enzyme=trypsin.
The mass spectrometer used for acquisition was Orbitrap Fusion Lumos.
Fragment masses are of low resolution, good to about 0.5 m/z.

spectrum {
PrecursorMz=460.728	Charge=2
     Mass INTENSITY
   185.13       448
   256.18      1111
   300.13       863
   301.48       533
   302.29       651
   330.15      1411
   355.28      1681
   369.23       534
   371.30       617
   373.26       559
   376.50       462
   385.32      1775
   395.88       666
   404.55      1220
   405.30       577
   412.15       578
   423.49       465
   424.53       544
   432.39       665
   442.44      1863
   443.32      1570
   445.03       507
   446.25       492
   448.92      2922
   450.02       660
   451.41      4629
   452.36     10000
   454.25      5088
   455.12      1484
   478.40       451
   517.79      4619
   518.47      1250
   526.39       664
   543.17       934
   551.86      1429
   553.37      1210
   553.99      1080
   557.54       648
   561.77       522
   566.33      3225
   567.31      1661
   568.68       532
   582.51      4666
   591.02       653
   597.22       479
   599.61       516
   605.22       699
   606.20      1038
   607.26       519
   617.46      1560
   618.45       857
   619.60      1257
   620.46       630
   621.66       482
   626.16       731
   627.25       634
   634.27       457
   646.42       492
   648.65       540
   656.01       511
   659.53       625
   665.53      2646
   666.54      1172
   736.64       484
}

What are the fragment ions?
- 451.41: y3 +EFR
- 566.33: y4 +D
- 665.53: y5 +V
- 404.55: y7++ +AA
- 185.13: b2 +[+42.0106]-AA
- 256.18: b3 +A
- 355.28: b4 +V
- 666.54: y5 isotope

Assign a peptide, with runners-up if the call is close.
1) [+42.0106]-AAAVDEFR (0.99)

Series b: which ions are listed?
b2, b3 and b4.

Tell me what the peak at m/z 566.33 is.
m/z 566.33 is y4: the last 4 residues (DEFR), charge 1+.